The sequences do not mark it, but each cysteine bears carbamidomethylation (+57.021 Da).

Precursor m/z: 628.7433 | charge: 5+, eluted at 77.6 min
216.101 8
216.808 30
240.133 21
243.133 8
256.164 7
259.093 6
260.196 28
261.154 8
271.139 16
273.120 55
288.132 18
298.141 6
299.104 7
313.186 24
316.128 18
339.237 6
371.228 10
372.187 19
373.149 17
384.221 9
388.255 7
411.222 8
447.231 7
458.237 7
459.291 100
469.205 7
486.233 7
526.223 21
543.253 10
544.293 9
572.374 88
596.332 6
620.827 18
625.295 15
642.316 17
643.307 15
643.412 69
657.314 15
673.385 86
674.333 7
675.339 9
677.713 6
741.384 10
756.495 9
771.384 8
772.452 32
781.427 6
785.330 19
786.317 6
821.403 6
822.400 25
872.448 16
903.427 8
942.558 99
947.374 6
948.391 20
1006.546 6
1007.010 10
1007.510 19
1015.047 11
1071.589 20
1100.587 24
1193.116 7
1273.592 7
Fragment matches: 260.196 is y2 +IK, 388.255 is y3 +Q, 459.291 is y4 +A, 572.374 is y5 +I, 643.412 is y6 +A, 756.495 is y7 +L, 1100.587 is y10 +NDD, 781.427 is y14++, 1015.047 is y19++, 273.120 is b3 +SGQ, 372.187 is b4 +V, 486.233 is b5 +N, 543.253 is b6 +G, 642.316 is b7 +V, 741.384 is b8 +V, 371.228 is y3-NH3, 469.205 is b5-NH3, 526.223 is b6-NH3, 625.295 is b7-NH3, 458.237 is a5, 243.133 is int. LE, 256.164 is int. GVV, 271.139 is int. VNG, 313.186 is int. IAQ, 339.237 is int. KPI, 384.221 is int. AIAQ, 411.222 is int. PIAE
Possible peptides:
- SGQVNGVVLEKPIAEGYVAKNDDLAIAQIK - 99%
Modified residues: none | Error: -3.9 ppm | From protein: Transporter substrate-binding domain-containing protein (IGS65_004050, A0AAX1K4K2) | Location: 189-218 | Taxon: Streptococcus mutans

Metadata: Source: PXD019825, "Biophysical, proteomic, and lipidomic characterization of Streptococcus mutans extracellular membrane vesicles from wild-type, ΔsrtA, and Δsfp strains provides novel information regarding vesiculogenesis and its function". The sample derives from Streptococcus mutans serotype C. Recorded for this sample: material: cytoplasmic membrane; medium: Terleckyj defined medium; genotype: srtA deletion. Digest: trypsin. The mass spectrometer used for acquisition was Q Exactive HF.